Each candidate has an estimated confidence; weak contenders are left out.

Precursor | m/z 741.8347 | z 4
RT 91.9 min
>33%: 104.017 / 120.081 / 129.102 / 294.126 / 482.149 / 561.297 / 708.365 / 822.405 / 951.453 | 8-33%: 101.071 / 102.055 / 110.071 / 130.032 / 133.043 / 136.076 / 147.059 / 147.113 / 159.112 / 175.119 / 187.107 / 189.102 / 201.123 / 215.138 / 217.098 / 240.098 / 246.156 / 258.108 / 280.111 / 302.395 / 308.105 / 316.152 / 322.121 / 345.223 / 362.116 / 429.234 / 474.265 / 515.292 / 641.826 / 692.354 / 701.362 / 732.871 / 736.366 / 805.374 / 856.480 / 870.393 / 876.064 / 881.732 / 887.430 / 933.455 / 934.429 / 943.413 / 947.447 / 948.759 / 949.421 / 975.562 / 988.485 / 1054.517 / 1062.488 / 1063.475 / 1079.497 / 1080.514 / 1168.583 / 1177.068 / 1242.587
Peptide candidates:
  C[Propionamide]FC[Carbamidomethyl]MTDDKVDKTLEQQENFSEVAR, probability 40%
  another sequence or form, probability 60%
Fragment matches: 101.071 (immonium Q); 102.055 (immonium E); 120.081 (immonium F); 133.043 (immonium C(cam)); 147.059 (a1+); 175.119 (y1+); 215.138 (internal-TL); 240.098 (internal-EQ-H2O); 246.156 (y2+); 258.108 (internal-EQ); 280.111 (internal-FC[Carbamidomethyl]-CO); 294.126 (a2+); 308.105 (internal-FC[Carbamidomethyl]); 316.152 (internal-SEV); 322.121 (b2+); 345.223 (y3+); 474.265 (y4+); 482.149 (b3+); 561.297 (y5+); 708.365 (y6+); 805.374 (y7-NH3+); 822.405 (y7+); 881.732 (y22+++); 933.455 (y8-H2O+); 934.429 (y8-NH3+); 943.413 (b15++); 951.453 (y8+); 1062.488 (y9-NH3+); 1063.475 (y9-NH3+ M+1); 1079.497 (y9+); 1080.514 (y9+ M+1)

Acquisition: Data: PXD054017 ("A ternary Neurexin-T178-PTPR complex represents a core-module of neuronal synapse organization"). Species listed for the study: Mus musculus and Rattus norvegicus. Multi-epitope affinity purifications with many antibodies against synaptic proteins, using solubilized mouse brain membranes, were analysed by label-free MS to map trans-synaptic protein networks; IgG and target-knockout APs serve as negative controls. Knockdown of the tetraspanin T178B in cultured neurons tested its role in the Neurexin-T178-PTPR core module. Sample conditions: material: brain membrane fraction; treatment: none (input membranes); method: Q Exactive HF-X, HCD top25. The digestion used trypsin. Precursors were fragmented using HCD.